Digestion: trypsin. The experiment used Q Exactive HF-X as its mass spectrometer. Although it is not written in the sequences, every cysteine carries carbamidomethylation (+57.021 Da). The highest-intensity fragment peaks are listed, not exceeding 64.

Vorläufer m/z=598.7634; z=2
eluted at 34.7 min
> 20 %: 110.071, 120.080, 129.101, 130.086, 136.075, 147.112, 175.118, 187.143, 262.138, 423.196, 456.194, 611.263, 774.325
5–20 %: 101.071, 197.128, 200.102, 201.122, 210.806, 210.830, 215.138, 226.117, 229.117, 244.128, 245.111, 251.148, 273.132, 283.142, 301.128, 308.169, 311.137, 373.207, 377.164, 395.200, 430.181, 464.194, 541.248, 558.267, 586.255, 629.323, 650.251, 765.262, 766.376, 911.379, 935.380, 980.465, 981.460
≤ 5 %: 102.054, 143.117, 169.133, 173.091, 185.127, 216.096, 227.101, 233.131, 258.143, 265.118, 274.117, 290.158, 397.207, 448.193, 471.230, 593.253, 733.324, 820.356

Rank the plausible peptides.
DGLHYFSDDK
Match confidence: firm, 99%
Next best: none close

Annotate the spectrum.
110.071 (H immonium), 120.080 (F immonium), 129.101 (y1-H2O), 130.086 (y1-NH3), 136.075 (Y immonium), 147.112 (y1), 244.128 (y2-H2O), 245.111 (y2-NH3), 251.148 (internal-LH), 258.143 (a3), 262.138 (y2), 273.132 (internal-HY-CO), 283.142 (internal-YF-CO), 301.128 (internal-HY), 308.169 (internal-GLH), 311.137 (internal-YF), 377.164 (y3), 395.200 (a4), 423.196 (b4), 448.193 (internal-HYF), 456.194 (y7++), 464.194 (y4), 471.230 (internal-GLHY), 541.248 (y9++), 586.255 (b5), 593.253 (y5-H2O), 611.263 (y5), 733.324 (b6), 774.325 (y6), 820.356 (b7), 911.379 (y7), 935.380 (b8)

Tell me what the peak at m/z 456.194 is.
The peak at m/z 456.194 is y7++: the last 7 residues (HYFSDDK), charge 2+.

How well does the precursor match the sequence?
Compared with the calculated m/z (598.7646), the error amounts to -1.9 ppm.

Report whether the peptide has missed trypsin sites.
None.